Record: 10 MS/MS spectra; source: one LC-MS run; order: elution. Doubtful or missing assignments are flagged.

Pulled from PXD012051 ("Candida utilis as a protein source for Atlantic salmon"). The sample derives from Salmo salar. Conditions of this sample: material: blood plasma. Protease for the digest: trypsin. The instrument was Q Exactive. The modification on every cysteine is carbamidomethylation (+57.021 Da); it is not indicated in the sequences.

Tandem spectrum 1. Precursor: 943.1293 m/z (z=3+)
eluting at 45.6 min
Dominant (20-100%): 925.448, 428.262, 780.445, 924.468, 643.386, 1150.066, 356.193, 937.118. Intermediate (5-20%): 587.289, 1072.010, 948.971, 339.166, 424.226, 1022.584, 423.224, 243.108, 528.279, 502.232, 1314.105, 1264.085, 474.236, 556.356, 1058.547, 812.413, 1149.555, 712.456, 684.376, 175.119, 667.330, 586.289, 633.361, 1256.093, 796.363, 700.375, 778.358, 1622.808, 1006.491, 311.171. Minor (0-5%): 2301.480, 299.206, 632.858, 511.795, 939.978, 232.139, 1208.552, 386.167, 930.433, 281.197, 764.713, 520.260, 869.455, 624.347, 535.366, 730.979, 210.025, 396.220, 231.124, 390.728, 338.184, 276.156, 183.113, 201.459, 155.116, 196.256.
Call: KAVNDGVMDCLGGEDEINKHSKPVGR picked at isotope +2 (prob. 0.99)
Elemental formula: C116H193N37O41S2; Theoretical neutral mass: 2824.3596 Da; Taxon: Salmo salar; Precursor neutral mass: 2826.366 Da (M+2 peak)
Annotation: 175.119 y1 | 232.139 y2 | 428.262 y4 | 556.356 y5 | 643.386 y6 | 780.445 y7 | 390.728 y7(2+) | 1022.584 y9 | 511.795 y9(2+) | 632.858 y11(2+) | 1622.808 y15 | 1149.555 y21(2+) | 1264.085 y23(2+) | 299.206 b3 | 528.279 b5 | 930.433 b9 | 624.347 y11-NH3(2+) | 183.113 b2-NH3 | 281.197 b3-H2O | 396.220 b4-NH3 | 386.167 int(VNDG) | 633.361 y11(2+) isotope | 1150.066 y21(2+) isotope

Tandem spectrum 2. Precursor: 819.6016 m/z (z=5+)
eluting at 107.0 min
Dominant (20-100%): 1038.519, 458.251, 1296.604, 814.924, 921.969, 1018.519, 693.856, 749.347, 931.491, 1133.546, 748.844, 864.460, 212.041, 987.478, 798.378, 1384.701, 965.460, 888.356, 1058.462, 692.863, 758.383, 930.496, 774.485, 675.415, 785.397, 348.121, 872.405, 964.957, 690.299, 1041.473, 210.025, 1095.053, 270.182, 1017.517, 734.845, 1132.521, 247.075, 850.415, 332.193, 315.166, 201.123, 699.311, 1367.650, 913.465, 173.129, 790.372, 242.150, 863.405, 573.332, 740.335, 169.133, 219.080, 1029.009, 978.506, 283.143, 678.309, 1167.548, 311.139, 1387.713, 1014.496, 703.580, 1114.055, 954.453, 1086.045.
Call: LSNVNQMEHGETGVVFYLTMDVLETDCHVVSKKNAK picked at isotope +1 (prob. 0.90)
Elemental formula: C176H282N48O58S3; Theoretical neutral mass: 4091.9755 Da; Taxon: Salmo salar; Precursor neutral mass: 4092.972 Da (M+1 peak)
Annotation: 332.193 y3 | 675.415 y6 | 774.485 y7 | 693.856 y12(2+) | 758.383 y13(2+) | 814.924 y14(2+) | 864.460 y15(2+) | 921.969 y16(2+) | 201.123 b2 | 315.166 b3 | 699.311 b13(2+) | 748.844 b14(2+) | 798.378 b15(2+) | 913.465 y16-NH3(2+) | 1029.009 y18-H2O(2+) | 1086.045 y19-NH3(2+) | 690.299 b13-H2O(2+) | 740.335 b14-NH3(2+) | 863.405 b16-NH3(2+) | 173.129 a2 | 348.121 int(TMD) | 749.347 b14(2+) isotope

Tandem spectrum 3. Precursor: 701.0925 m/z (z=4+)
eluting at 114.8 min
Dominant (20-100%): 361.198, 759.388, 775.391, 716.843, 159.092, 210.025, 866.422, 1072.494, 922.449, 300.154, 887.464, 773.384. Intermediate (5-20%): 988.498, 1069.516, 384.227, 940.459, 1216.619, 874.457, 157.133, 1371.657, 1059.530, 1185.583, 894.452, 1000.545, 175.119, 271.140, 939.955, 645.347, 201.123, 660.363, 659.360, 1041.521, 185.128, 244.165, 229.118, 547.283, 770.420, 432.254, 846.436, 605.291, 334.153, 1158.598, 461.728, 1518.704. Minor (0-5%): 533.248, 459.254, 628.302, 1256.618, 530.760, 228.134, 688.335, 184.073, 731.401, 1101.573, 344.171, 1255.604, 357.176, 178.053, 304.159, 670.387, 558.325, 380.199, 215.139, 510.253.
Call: ERAGIMIKTSEWDTLM(ox)YIEDINR picked at isotope +1 (prob. 0.65); else other (prob. 0.35)
Precursor neutral mass: 2800.341 Da (M+1 peak)
Annotation: 175.119 y1 | 759.388 y6 | 380.199 y6(2+) | 922.449 y7 | 461.728 y7(2+) | 1000.545 b9 | 1216.619 b11 | 866.422 b15(2+) | 939.955 b16(2+) | 1256.618 b21(2+) | 628.302 y5-H2O | 1185.583 y19-NH3(2+) | 510.253 b5-NH3 | 1069.516 b18-NH3(2+) | 159.092 Imm-W | 940.459 b16(2+) isotope

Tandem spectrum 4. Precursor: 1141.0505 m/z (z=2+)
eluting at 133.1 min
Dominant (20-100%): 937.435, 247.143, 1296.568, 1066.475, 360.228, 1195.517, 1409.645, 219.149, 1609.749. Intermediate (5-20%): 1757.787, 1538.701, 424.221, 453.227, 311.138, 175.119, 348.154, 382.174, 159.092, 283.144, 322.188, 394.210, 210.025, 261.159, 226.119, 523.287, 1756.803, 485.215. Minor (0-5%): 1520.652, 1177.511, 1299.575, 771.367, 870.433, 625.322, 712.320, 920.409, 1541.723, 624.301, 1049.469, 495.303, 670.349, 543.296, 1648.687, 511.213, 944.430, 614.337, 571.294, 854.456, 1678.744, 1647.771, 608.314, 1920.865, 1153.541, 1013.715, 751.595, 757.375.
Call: VFLYFAEITEEPQCVMFR picked at isotope +2 (prob. 0.99)
Elemental formula: C106H155N23O29S2; Theoretical neutral mass: 2278.0802 Da; Taxon: Salmo salar; Precursor neutral mass: 2280.086 Da (M+2 peak)
Annotation: 175.119 y1 | 322.188 y2 | 453.227 y3 | 712.320 y5 | 937.435 y7 | 1066.475 y8 | 1195.517 y9 | 1296.568 y10 | 1409.645 y11 | 1538.701 y12 | 1609.749 y13 | 1756.803 y14 | 247.143 b2 | 360.228 b3 | 523.287 b4 | 670.349 b5 | 870.433 b7 | 920.409 y7-NH3 | 1049.469 y8-NH3 | 1177.511 y9-H2O | 219.149 a2 | 226.119 int(PQ) | 261.159 int(FL) | 283.144 int(YF-CO) | 311.138 int(YF) | 348.154 int(FAE) | 382.174 int(YFA) | 424.221 int(FLY) | 485.215 int(PQCV) | 571.294 int(FLYF)

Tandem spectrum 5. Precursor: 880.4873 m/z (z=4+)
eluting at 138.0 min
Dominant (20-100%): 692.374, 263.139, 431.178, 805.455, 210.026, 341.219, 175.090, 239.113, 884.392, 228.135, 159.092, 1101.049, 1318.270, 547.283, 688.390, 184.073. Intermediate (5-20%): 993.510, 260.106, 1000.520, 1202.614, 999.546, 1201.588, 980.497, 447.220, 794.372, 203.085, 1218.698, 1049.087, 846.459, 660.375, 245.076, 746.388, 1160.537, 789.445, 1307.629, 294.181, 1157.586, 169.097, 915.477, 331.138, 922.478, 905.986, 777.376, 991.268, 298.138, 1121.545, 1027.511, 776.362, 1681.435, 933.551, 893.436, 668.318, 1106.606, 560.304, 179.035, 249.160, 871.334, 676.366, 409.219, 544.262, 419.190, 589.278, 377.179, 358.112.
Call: THGICVSEPLTLIVWKN(deam)FFLDLKLPYSAVR picked at isotope +1 (prob. 0.80); else THGICVSEPLTLIVWKNFFLDLKLPYSAVR picked at isotope +2 (prob. 0.10)
Precursor neutral mass: 3517.920 Da (M+1 peak)
Annotation, assuming the first: 692.374 y6 | 805.455 y7 | 933.551 y8 | 999.546 y16(2+) | 1049.087 y17(2+) | 239.113 b2 | 409.219 b4 | 668.318 b6 | 884.392 b8 | 419.190 int(PYSA) | 159.092 Imm-W

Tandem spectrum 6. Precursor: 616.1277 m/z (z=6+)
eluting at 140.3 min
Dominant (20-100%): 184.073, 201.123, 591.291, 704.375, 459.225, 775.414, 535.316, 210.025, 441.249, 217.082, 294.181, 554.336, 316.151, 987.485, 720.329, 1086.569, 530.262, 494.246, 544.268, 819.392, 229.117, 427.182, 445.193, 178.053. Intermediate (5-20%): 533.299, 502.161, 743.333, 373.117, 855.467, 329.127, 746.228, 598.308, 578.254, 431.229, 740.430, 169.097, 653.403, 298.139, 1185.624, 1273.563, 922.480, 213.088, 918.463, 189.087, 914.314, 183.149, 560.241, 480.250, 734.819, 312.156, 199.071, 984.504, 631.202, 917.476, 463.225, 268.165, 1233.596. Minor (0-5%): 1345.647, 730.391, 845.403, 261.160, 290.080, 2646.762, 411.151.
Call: DISEVFPGIPDHLDAAVVCPAPDCEEDSVIFFK picked at isotope +3 (prob. 0.90)
Elemental formula: C165H246N38O54S2; Theoretical neutral mass: 3687.7113 Da; Taxon: Salmo salar; Precursor neutral mass: 3690.723 Da (M+3 peak)
Annotation: 294.181 y2 | 441.249 y3 | 554.336 y4 | 653.403 y5 | 740.430 y6 | 855.467 y7 | 984.504 y8 | 1273.563 y10 | 743.333 y12(2+) | 229.117 b2 | 316.151 b3 | 445.193 b4 | 544.268 b5 | 845.403 b8 | 734.819 y12-NH3(2+) | 298.139 b3-H2O | 427.182 b4-H2O | 201.123 a2 | 268.165 int(PGI) | 329.127 int(CPA) | 373.117 int(PDC) | 502.161 int(PDCE) | 578.254 int(PDHLD) | 631.202 int(PDCEE) | 746.228 int(PDCEED)

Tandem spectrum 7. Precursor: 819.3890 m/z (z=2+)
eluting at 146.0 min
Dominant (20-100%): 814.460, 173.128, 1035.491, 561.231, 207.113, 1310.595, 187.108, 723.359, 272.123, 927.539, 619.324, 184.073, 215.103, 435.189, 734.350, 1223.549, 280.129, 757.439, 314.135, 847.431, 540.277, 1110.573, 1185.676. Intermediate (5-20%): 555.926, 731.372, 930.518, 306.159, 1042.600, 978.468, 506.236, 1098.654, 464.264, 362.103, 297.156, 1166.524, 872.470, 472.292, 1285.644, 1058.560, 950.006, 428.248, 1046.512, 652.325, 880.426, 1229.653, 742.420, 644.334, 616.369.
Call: DVLSGMGMLDIFSN(-nh3)R (prob. 0.70); else other (prob. 0.30)
Precursor neutral mass: 1636.763 Da
Annotation: 506.236 y4 | 619.324 y5 | 734.350 y6 | 847.431 y7 | 978.468 y8 | 1035.491 y9 | 1166.524 y10 | 1223.549 y11 | 1310.595 y12 | 215.103 b2 | 187.108 a2

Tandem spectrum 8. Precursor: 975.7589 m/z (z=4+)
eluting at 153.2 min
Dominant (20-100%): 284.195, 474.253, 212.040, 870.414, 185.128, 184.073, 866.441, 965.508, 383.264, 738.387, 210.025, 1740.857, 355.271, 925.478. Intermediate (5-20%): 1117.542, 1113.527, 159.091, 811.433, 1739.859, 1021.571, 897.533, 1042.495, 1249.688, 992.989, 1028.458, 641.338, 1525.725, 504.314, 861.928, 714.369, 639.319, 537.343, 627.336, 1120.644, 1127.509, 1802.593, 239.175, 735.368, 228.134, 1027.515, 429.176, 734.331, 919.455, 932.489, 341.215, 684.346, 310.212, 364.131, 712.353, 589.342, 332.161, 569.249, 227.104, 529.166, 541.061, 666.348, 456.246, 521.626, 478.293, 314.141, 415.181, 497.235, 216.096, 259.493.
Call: LAVVPEMAPLLQVLVYSMLPSETVIAYSM(ox)NFPTEK picked at isotope +3 (prob. 0.35); else LAVVPEMAPLLQVLVYSM(ox)LPSETVIAYSMNFPTEK picked at isotope +3 (prob. 0.20); else other (prob. 0.45)
Precursor neutral mass: 3899.006 Da (M+3 peak)
Annotation, assuming the first: 474.253 y4 | 735.368 y6 | 185.128 b2 | 284.195 b3 | 383.264 b4 | 811.433 b8 | 1021.571 b10 | 456.246 y4-H2O | 355.271 a4 | 332.161 int(SML) | 341.215 int(LQV) | 415.181 int(PSET) | 429.176 int(PEMA) | 627.336 int(PSETVI) | 639.319 int(PEMAPL)

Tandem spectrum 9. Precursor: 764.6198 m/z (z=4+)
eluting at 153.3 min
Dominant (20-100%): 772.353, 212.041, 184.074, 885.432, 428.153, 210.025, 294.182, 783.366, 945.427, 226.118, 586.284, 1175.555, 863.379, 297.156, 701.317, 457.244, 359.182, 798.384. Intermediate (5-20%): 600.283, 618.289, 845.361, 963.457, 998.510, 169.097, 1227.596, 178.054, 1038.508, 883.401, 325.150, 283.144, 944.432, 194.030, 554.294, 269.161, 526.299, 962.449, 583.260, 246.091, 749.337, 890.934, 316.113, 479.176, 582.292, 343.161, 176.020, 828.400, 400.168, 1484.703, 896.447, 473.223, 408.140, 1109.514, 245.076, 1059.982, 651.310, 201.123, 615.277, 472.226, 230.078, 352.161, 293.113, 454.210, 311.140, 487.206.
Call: QSAMSIMNVFYPAGASGLNDLIADEYFK picked at isotope +3 (prob. 0.99)
Elemental formula: C137H206N32O43S2; Theoretical neutral mass: 3051.4358 Da; Precursor neutral mass: 3054.450 Da (M+3 peak)
Annotation: 294.182 y2 | 457.244 y3 | 586.284 y4 | 701.317 y5 | 772.353 y6 | 885.432 y7 | 998.510 y8 | 1227.596 y10 | 1484.703 y13 | 890.934 y17(2+) | 618.289 b6 | 749.337 b7 | 863.379 b8 | 962.449 b9 | 1109.514 b10 | 798.384 y15-NH3(2+) | 963.457 y18-H2O(2+) | 400.168 b4-H2O | 487.206 b5-H2O | 600.283 b6-H2O | 845.361 b8-H2O | 944.432 b9-H2O | 945.427 b9-NH3 | 169.097 int(PA) | 201.123 int(SI) | 226.118 int(PAG) | 230.078 int(ND) | 245.076 int(DE) | 246.091 int(MN) | 283.144 int(FY-CO) | 293.113 int(EY) | 297.156 int(PAGA) | 311.140 int(FY) | 316.113 int(ADE) | 343.161 int(LND) | 408.140 int(DEY) | 479.176 int(ADEY)

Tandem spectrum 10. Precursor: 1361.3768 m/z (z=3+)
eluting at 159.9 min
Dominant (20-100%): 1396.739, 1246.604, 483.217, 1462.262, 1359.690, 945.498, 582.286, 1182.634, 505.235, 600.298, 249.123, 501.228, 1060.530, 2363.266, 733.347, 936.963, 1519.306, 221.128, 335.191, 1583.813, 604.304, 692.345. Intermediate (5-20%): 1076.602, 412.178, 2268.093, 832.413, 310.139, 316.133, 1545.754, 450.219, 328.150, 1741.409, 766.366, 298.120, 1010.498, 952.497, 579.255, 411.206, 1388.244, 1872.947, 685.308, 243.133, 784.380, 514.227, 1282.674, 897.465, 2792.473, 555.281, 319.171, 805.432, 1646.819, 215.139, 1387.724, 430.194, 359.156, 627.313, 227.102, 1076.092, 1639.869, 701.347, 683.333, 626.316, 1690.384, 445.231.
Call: GTEAAAVTTIEIMPMSLPDTIMLN(deam)RPFLLFILEDSTK picked at isotope +2 (prob. 0.90)
Elemental formula: C183H299N41O57S3; Theoretical neutral mass: 4079.0921 Da; Taxon: Salmo salar; Precursor neutral mass: 4081.109 Da (M+2 peak)
Annotation: 335.191 y3 | 450.219 y4 | 579.255 y5 | 692.345 y6 | 805.432 y7 | 952.497 y8 | 1076.602 y18(2+) | 1182.634 y20(2+) | 1282.674 y22(2+) | 2792.473 y24 | 1396.739 y24(2+) | 1462.262 y25(2+) | 1639.869 y28(2+) | 1690.384 y29(2+) | 359.156 b4 | 430.194 b5 | 501.228 b6 | 600.298 b7 | 701.347 b8 | 1387.724 y24-H2O(2+) | 1388.244 y24-NH3(2+) | 412.178 b5-H2O | 483.217 b6-H2O | 582.286 b7-H2O | 683.333 b8-H2O | 784.380 b9-H2O | 897.465 b10-H2O | 215.139 int(TI) | 243.133 int(IE) | 298.120 int(PMS-H2O) | 316.133 int(PMS) | 445.231 int(TTIE)